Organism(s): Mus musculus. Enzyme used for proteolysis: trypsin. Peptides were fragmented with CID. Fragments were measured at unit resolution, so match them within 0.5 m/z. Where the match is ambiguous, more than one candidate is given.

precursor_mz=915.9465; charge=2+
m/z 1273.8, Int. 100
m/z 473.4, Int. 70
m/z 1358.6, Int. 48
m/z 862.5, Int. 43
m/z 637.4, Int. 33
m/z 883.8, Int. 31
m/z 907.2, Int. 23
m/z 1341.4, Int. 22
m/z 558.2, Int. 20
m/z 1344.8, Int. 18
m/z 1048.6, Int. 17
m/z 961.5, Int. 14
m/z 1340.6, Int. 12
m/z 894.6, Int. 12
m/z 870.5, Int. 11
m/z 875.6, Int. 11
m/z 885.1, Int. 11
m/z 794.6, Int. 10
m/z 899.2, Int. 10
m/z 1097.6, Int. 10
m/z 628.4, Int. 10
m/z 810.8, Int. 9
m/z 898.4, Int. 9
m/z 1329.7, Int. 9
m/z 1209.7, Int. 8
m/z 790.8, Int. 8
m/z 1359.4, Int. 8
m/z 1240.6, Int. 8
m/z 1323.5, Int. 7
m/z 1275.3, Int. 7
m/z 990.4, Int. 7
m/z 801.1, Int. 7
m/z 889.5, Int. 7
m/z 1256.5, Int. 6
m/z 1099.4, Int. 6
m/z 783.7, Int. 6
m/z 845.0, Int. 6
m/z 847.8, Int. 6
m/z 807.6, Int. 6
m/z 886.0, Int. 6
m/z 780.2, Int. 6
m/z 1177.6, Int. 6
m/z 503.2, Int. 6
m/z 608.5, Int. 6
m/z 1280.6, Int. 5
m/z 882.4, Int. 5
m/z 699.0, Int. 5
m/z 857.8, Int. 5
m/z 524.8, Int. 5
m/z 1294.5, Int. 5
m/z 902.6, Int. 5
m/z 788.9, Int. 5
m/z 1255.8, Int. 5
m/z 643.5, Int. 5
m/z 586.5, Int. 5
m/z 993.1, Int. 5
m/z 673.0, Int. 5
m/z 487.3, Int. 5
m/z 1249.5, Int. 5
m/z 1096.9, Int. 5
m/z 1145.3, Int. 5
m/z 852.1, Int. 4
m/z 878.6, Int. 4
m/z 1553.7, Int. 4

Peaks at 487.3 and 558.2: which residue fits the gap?
They sit 70.9 apart, and that matches alanine (A) (residue mass 71.0).

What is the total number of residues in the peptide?
A total of 15 residues.

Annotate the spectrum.
y2 473.4; y3 586.5; y4 643.5; y7 961.5; y8 1048.6; y8^2+ 524.8; y10 1273.8; y11 1344.8; y11^2+ 673.0; b4 487.3; b5 558.2; b8 870.5; b13 1358.6; y10-18 1255.8; y10-18^2+ 628.4; b13-18 1340.6; b13-17 1341.4; y10^2+ or b6-18 637.4; p-18^2+ 907.2

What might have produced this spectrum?
#1 NQDEAPQSGM(+15.99)NGLPK(+229.16) (very high, 99%)

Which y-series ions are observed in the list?
y2, y3, y4, y7, y8, y10 and y11.

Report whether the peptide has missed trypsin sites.
None present.